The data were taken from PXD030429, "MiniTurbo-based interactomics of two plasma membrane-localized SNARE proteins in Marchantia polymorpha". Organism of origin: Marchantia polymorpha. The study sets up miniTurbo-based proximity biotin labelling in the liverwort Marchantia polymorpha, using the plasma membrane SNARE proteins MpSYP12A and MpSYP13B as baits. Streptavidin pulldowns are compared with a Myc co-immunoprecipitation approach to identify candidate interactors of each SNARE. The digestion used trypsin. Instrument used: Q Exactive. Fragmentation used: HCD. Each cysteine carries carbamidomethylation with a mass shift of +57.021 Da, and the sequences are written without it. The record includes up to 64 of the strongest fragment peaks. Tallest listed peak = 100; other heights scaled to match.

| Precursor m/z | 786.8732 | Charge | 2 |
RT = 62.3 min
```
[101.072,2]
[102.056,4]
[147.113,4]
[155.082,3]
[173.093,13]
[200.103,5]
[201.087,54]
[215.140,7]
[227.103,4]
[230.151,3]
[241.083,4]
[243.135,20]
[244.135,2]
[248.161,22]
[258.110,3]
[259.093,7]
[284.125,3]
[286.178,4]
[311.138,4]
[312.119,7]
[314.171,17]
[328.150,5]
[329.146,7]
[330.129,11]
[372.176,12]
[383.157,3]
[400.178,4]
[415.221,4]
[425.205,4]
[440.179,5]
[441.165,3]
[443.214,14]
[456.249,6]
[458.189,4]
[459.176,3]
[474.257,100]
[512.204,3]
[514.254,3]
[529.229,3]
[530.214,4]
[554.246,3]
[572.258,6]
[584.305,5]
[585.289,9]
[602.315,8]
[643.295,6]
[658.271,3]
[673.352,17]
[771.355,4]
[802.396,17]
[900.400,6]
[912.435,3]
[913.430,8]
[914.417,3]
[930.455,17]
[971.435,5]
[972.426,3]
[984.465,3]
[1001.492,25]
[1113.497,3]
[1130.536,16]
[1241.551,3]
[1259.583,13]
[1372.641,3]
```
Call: AEIEEAQEAQPETK 0.99
Mass error: +0.2 ppm | Share of listed intensity explained: 90% | Backbone bonds with an ion: 11 of 13 | From protein: Anamorsin homolog (Mp_5g14280, A0AAF6BI97) | Residues: 271-284 | Taxon: Marchantia polymorpha | Residues whose order the peaks leave open: A1-E2, P11-E12
Peak assignments: 101.072 = imm Q | 102.056 = imm E | 147.113 = y1 | 173.093 = a2 | 200.103 = AQ internal | 201.087 = b2 | 215.140 = EI-28 internal | 227.103 = PE internal | 230.151 = y2-18 | 241.083 = EE-18 internal | 243.135 = EI internal | 248.161 = y2 | 258.110 = QE internal | 259.093 = EE internal | 286.178 = a3 | 311.138 = EAQ-18 internal | 312.119 = EEA-18 internal | 314.171 = b3 | 328.150 = PET internal | 329.146 = EAQ internal | 330.129 = EEA internal | 372.176 = EIE internal | 415.221 = a4 | 425.205 = b4-18 | 443.214 = b4 | 456.249 = y4-18 | 458.189 = EEAQ internal | 474.257 = y4 | 554.246 = b5-18 | 572.258 = b5 | 584.305 = y5-18 | 585.289 = y5-17 | 602.315 = y5 | 643.295 = b6 | 673.352 = y6 | 771.355 = b7 | 802.396 = y7 | 900.400 = b8 | 913.430 = y8-17 | 930.455 = y8 | 971.435 = b9 | 984.465 = y9-17 | 1001.492 = y9 | 1130.536 = y10 | 1259.583 = y11